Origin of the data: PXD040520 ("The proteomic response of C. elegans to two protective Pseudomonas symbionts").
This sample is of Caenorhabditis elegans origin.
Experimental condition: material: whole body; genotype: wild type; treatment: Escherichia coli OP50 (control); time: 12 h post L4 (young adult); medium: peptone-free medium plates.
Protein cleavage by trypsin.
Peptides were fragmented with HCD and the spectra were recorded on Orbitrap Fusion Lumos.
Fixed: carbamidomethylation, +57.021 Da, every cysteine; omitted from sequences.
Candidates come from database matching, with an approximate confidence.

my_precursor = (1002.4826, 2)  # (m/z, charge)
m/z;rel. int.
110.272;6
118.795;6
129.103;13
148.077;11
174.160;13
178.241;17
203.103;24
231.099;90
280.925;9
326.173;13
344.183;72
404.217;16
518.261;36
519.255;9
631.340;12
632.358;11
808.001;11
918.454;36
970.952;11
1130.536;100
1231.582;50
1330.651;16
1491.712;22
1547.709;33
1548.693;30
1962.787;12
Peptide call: TEIIGCVTPDGTEINAGEK
Certainty: 99%
Modified residues: only the fixed ones; Molecular formula: C83H138N22O33S; Error: -0.5 ppm; Share of listed intensity explained: 75%; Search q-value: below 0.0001
Labelled peaks:
y1-H2O: 129.10
a2: 203.10
b2: 231.10
b3-H2O: 326.17
b3: 344.18
y4: 404.22
y5: 518.26
y6: 631.34
y9: 918.45
y11: 1130.54
y12: 1231.58
y13: 1330.65
y15: 1547.71